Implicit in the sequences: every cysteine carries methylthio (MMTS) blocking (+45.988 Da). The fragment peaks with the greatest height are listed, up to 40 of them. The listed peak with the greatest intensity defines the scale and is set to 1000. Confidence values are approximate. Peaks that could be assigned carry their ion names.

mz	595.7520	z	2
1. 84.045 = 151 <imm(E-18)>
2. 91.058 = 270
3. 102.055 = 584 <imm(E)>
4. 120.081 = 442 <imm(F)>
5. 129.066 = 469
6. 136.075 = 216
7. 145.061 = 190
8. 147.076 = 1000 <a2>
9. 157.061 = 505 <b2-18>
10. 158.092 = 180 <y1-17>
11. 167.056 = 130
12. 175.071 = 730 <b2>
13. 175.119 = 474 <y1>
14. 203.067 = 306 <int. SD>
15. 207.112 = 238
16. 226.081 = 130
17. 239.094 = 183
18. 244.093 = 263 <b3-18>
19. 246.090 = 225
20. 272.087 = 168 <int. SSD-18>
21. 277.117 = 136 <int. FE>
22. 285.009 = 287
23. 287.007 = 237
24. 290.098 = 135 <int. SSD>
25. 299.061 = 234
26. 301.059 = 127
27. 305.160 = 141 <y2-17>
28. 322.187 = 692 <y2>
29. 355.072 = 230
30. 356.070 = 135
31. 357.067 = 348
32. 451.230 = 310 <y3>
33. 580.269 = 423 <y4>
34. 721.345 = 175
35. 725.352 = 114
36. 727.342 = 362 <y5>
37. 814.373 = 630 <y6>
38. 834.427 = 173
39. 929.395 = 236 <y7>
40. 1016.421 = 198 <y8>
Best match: SSSDSFEQ(deam)FR - 0.99
Mods: deamidation on Q8
Calculated mass: 1189.4887 Da
Precursor error: +0.6 ppm
Bonds covered: 8 of 9
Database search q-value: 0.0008
From protein: Bromodomain-containing protein 4 (BRD4, O60885)
Location: 1219-1228
Protein's organism: Homo sapiens
Observed mass: 1189.489 Da

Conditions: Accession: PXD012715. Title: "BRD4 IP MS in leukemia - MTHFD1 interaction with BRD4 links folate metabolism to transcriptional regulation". This sample is of Homo sapiens origin. The sample: material: nuclear extract of leukemia cells; treatment: anti-BRD4 pull-down; extract: BRD4 immunopurification, on-bead digest. The proteins had been digested by trypsin. Data were collected with HCD fragmentation on Q Exactive.